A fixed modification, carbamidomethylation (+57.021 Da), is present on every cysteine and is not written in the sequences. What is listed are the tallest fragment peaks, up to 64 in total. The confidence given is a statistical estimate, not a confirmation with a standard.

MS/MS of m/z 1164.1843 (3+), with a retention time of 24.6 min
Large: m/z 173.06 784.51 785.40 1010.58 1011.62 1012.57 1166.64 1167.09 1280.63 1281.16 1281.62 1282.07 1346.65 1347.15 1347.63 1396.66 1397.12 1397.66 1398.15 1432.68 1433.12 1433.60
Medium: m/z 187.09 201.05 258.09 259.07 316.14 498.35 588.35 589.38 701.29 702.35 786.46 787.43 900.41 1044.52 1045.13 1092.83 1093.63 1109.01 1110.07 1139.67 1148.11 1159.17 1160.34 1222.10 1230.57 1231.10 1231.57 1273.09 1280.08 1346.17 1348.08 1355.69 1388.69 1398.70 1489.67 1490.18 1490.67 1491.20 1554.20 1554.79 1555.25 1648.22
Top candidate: SIGEENATMTQNECQFCHSQGAPEPVEQAIK, tentative, 60%
Precursor neutral mass: 3489.531 Da
Labelled peaks:
785.40 → b8-NH3
173.06 → a2
1280.63 → b23-H2O²⁺
1010.58 → y9
784.51 → y7
1490.67 → y14
786.46 → b8-NH3 13C
701.29 → b7
588.35 → y5
1388.69 → b13-NH3
258.09 → b3
498.35 → b5-H2O
201.05 → b2

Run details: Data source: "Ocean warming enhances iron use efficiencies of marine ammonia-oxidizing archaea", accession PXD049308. Sampled organism(s): Nitrosopumilus maritimus SCM1. Mid-exponential cells; proteins extracted by modified bead-beating method, trypsin digested; LC-MS/MS on Dionex nanoLC coupled to Thermo Orbitrap Fusion. Sample conditions: strain: SCM1; material: whole cells; medium: trace metal clean medium with 1 mM ammonia. The digestion used trypsin. Instrument: Orbitrap Fusion. Fragment tolerance: 0.5 m/z.